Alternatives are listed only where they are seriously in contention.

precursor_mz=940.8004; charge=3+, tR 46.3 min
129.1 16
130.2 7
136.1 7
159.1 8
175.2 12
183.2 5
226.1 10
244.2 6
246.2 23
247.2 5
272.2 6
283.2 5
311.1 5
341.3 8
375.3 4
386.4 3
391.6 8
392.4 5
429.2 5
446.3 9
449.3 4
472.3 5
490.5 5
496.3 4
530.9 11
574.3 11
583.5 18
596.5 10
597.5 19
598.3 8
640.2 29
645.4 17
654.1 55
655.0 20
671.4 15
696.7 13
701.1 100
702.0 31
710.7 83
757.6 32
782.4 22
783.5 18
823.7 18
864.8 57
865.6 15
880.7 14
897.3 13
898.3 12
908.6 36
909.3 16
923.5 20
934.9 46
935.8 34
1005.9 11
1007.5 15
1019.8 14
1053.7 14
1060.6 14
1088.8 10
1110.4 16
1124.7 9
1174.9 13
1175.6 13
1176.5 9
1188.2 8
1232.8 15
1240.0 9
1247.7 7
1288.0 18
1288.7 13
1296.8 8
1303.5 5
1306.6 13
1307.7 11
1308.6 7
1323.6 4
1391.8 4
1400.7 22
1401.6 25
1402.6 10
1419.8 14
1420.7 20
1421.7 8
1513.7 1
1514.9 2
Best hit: LDKDEIRHWILPQDYDHAQAEAR selected as M+1
Est. probability: 55%
Alternative assignments: LDKDEIRHWILPQ(+0.98)DYDHAQAEAR (prob. 30%)
Fragment matches, assuming the first: Y immonium (136.1); W immonium (159.1); y1 (175.2); y2 (246.2); y3 (375.3); y4-NH3 (429.2); y4 (446.3); y8++ (449.3); b4 (472.3); y9++ (530.9); y5 (574.3); b9++ (597.5); y6 (645.4); b10++ (654.1); y12++ (701.1); b11++ (710.7); y13++ (757.6); y7 (782.4); y21+++ (864.8); b14++ (880.7); y8 (897.3); b8 (1007.5); b16++ (1019.8); y17++ (1053.7); y9 (1060.6); y18++ (1110.4); y19++ (1174.9); y10 (1175.6); y10 13C (1176.5); b21++ (1288.0); y11 (1303.5); b10 (1306.6); b10 13C (1307.7); b22++ (1323.6); y12 (1400.7); b11 (1419.8); y13 (1513.7)

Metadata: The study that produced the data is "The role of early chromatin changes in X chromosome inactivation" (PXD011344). Organism: Mus musculus. The study examines the order of chromatin and transcription changes during X chromosome loss of activity, induced by doxycycline-driven Xist expression in female mouse embryonic stem cells. To find HDAC3 interaction partners, anti-FLAG immunoprecipitations from endogenously 3xFLAG-tagged HDAC3 cells were compared with untagged parental cells by label-free mass spectrometry, in five replicates each. The sample: strain: TX1072 female embryonic stem cell line or derived clone; material: embryonic stem cell nuclear extract; extract: anti-FLAG immunoprecipitation, on-bead digest. Proteins were proteolysed with trypsin. Tandem mass spectra were obtained on Orbitrap Fusion by means of HCD fragmentation. Expect fragment mass errors of up to 0.5 m/z.